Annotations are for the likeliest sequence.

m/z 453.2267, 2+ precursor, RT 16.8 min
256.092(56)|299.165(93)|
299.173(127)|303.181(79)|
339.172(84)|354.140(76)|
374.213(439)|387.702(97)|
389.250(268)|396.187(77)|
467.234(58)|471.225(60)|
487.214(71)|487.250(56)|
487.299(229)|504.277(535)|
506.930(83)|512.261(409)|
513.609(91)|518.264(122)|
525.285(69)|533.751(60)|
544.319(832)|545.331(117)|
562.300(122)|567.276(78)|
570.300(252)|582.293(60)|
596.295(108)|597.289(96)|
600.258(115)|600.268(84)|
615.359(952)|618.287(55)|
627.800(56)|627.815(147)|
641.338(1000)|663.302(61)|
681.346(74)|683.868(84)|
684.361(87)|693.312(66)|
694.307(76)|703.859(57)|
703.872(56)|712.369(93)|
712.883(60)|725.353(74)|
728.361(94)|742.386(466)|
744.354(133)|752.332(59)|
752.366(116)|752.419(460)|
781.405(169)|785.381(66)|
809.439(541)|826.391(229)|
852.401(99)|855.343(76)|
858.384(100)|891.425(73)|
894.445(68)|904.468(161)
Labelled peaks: 389.250: y3, 504.277: y4, 641.338: y5, 742.386: y6, 487.250: y4-NH3, 725.353: y6-NH3, 354.140: internal THD
Peptide: YTHDTIR
Assignment confidence: firm, 98%
Modified residues: none
Mass error: -1.6 ppm
Cleavages seen: 4 of 6
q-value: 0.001
Observed mass: 904.439 Da

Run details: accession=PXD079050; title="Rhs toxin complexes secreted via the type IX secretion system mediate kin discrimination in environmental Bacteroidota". Source species: Chryseobacterium nematophagum. Experimental condition: material: culture supernatant (secreted proteins); time: overnight culture; extract: TCA precipitation. Peptides were produced with trypsin as the protease. Tandem mass spectra were obtained on timsTOF HT.